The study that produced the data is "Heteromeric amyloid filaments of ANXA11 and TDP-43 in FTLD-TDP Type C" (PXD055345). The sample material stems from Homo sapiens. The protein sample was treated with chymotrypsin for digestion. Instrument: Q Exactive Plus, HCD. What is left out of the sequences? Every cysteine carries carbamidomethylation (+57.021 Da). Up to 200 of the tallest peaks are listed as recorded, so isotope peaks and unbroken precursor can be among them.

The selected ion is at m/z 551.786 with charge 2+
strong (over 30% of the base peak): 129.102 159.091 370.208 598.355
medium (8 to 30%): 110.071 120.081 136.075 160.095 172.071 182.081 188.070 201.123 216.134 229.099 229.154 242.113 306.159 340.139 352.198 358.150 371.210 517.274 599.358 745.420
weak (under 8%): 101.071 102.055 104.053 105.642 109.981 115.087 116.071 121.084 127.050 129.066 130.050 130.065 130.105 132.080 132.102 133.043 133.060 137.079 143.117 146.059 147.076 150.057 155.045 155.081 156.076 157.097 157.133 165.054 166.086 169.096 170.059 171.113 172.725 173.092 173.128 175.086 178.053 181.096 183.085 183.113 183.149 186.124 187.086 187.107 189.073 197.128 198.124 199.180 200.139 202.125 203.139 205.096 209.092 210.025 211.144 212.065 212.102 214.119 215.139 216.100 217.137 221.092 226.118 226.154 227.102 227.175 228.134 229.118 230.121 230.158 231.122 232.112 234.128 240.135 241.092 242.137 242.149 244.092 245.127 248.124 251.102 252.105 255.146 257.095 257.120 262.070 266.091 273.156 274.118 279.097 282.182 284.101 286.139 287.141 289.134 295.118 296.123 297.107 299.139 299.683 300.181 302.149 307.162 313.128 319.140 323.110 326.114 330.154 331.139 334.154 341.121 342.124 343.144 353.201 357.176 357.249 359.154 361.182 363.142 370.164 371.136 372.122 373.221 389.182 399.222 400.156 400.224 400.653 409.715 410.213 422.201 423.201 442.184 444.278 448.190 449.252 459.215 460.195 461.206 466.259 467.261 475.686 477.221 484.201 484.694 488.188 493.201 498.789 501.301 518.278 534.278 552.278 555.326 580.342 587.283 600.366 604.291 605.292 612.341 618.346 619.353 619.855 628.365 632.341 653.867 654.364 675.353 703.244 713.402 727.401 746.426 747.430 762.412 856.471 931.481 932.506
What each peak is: Imm-F at 120.08, Imm-F isotope at 121.08, y1 at 132.10, b2-NH3 at 155.05, internal-PG at 155.08, Imm-W at 159.09, Imm-W isotope at 160.10, b2 at 172.07, internal-SK-H2O at 198.12, y2-H2O at 211.14, internal-SK at 216.13, internal-SK isotope at 217.14, internal-KP at 226.15, y2 at 229.15, y2 isotope at 230.16, internal-PGS at 242.11, y5-H2O++ at 242.15, internal-FP at 245.13, internal-GSK-H2O at 255.15, internal-GSK at 273.16, y6++ at 299.68, y6++ isotope at 300.18, internal-FPG at 302.15, internal-WF-CO at 306.16, internal-WF-CO isotope at 307.16, a3 at 330.15, internal-WF at 334.15, b3-H2O at 340.14, b3-NH3 at 341.12, b3-NH3 isotope at 342.12, y3 at 357.25, b3 at 358.15, b3 isotope at 359.15, internal-PGSK at 370.21, internal-PGSK isotope at 371.21, internal-FPGS at 389.18, y4 at 444.28, y8++ at 466.26, internal-PGSKP at 467.26, b4-NH3 at 488.19, y5 at 501.30, y6-H2O at 580.34, y6 at 598.36, y6 isotope at 599.36, y6 2nd isotope at 600.37, y7 at 745.42, y7 isotope at 746.43, y7 2nd isotope at 747.43
Proposed sequence: GNWFPGSKPL
Conf.: very high
Other possibilities: n/a
Modified residues: none | Calculated mass: 1101.5607 Da | Source protein: Pre-mRNA-processing-splicing factor 8 (PRPF8, Q6P2Q9) | Protein's organism: Homo sapiens | Neutral mass: 1101.557 Da